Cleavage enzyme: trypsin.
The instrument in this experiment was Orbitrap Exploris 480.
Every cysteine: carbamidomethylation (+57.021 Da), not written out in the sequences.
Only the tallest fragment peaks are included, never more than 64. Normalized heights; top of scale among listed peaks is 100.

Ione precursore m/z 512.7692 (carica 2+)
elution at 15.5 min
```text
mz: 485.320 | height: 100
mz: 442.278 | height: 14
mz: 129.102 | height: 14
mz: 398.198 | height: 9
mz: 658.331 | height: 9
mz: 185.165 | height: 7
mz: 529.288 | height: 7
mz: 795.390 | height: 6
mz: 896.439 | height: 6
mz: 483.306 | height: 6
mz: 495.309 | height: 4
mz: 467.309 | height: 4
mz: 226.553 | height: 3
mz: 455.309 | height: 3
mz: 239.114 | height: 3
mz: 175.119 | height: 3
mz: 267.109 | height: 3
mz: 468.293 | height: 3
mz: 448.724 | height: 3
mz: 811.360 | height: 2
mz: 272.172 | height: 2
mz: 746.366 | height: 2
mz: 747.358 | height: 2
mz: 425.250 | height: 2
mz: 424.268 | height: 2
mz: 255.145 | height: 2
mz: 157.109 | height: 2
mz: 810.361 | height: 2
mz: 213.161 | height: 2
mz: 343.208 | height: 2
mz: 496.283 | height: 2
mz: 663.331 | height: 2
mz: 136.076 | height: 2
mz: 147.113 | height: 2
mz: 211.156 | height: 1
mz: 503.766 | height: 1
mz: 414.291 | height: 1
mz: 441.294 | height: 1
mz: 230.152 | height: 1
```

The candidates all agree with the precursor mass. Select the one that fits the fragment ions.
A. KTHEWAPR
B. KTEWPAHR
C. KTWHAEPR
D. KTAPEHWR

A, namely KTHEWAPR.

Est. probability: 99%
Peak annotations: 157.11 [y1-H2O], 175.12 [y1], 230.15 [b2], 255.15 [y2-NH3], 272.17 [y2], 343.21 [y3], 398.20 [y6++], 448.72 [y7++], 503.77 [parent-H2O++], 529.29 [y4], 658.33 [y5], 795.39 [y6], 896.44 [y7]